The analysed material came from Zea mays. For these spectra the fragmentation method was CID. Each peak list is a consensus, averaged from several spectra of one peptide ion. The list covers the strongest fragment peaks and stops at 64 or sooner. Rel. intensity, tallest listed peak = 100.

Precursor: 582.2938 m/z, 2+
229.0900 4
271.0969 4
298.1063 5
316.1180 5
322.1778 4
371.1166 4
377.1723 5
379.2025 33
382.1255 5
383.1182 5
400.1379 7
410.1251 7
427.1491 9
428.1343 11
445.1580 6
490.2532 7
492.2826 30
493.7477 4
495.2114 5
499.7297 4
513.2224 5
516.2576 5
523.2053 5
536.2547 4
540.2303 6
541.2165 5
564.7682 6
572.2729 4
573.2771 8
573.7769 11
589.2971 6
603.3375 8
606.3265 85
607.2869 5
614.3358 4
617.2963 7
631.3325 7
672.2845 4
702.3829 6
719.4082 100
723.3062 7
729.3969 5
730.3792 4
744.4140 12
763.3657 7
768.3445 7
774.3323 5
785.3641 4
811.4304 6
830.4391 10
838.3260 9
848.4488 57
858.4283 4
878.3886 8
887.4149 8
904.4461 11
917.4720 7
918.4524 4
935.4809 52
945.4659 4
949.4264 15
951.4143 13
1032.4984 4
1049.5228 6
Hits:
1. GGNSELNLGFR: 0.99
Modified residues: none; Calculated monoisotopic mass: 1162.5731 Da; Matched intensity: 68%; Bond coverage: 8 of 10
Ions assigned: {"229.0900": "b3", "298.1063": "b4-H2O", "316.1180": "b4", "322.1778": "y2", "379.2025": "y3", "427.1491": "b5-H2O", "428.1343": "b5-NH3", "445.1580": "b5", "492.2826": "y4", "516.2576": "y9-H2O^2+", "540.2303": "b6-H2O", "541.2165": "b6-NH3", "573.2771": "precursor-H2O^2+", "573.7769": "precursor-NH3^2+", "589.2971": "y5-NH3", "606.3265": "y5", "672.2845": "b7", "702.3829": "y6-NH3", "719.4082": "y6", "768.3445": "b8-NH3", "785.3641": "b8", "830.4391": "y7-H2O", "848.4488": "y7", "917.4720": "y8-H2O", "918.4524": "y8-NH3", "935.4809": "y8", "1032.4984": "y9-NH3", "1049.5228": "y9"}